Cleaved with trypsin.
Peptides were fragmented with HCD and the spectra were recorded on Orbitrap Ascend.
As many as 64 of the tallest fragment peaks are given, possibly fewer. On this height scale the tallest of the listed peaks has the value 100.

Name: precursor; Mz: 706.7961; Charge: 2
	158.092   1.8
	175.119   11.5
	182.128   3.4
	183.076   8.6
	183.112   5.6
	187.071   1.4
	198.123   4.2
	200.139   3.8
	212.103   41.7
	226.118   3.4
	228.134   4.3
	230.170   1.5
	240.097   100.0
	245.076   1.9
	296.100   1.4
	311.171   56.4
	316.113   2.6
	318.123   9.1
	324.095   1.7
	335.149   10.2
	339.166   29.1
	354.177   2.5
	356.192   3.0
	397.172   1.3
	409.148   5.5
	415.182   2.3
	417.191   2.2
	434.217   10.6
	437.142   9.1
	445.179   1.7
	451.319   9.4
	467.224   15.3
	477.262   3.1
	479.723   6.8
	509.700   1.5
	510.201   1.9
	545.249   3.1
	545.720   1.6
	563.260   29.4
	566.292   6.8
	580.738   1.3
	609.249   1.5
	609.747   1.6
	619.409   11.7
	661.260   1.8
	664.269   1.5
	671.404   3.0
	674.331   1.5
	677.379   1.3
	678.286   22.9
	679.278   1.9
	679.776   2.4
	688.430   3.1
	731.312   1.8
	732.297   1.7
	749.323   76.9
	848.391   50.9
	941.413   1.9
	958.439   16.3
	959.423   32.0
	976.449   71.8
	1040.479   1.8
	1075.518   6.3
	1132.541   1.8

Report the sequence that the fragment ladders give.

Precursor: m/z 706.7961; charge: 2+; neutral mass: 1411.578 Da.

y ions read from the C-terminal end; the starting point is water plus a proton (19.018):
y1 175.119: +156.101 = R
y2 335.149: +160.030 = C(+57.02)
y3 434.217: +99.068 = V
y4 563.260: +129.043 = E
y5 678.286: +115.026 = D
y6 749.323: +71.037 = A
y7 848.391: +99.068 = V
y8 976.449: +128.058 = Q
y9 1075.518: +99.069 = V
y10 1132.541: +57.023 = G
What is left from the last y ion to MH+: 280.04 = a stretch of undetermined residues

b-ion series, N-terminus onward, starting at 1.007 (a proton):
b? 437.142: +436.135 = a stretch of undetermined residues
b? 664.269: +227.127 = a gap that may be A + R, or L/I + N, or Q + V (this step gives no order)

Combined: [280.04 Da]GVQVADEVC[+57.0215]R. These steps give only the mass of each gap.

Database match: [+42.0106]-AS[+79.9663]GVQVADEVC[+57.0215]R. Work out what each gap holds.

[+42.0106]-AS[+79.9663] weighs 280.046, for the gap of 280.04.
The peptide's calculated mass is 1411.580 Da.

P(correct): 0.99
Peak assignments:
158.092 → y1-NH3
175.119 → y1
183.076 → b2-H3PO4
187.071 → internal AD
200.139 → internal VQ-CO
228.134 → internal VQ
240.097 → b3-H3PO4
245.076 → internal DE
316.113 → internal ADE
318.123 → y2-NH3
324.095 → internal S[+79.9663]GV
335.149 → y2
339.166 → b4-H3PO4
409.148 → a4
415.182 → internal VADE
417.191 → y3-NH3
434.217 → y3
437.142 → b4
467.224 → b5-H3PO4
479.723 → y8-H2O 2+
545.249 → y4-H2O
563.260 → y4
566.292 → b6-H3PO4
661.260 → y5-NH3
664.269 → b6
678.286 → y5
731.312 → y6-H2O
732.297 → y6-NH3
749.323 → y6
848.391 → y7
958.439 → y8-H2O
959.423 → y8-NH3
976.449 → y8
1075.518 → y9
1132.541 → y10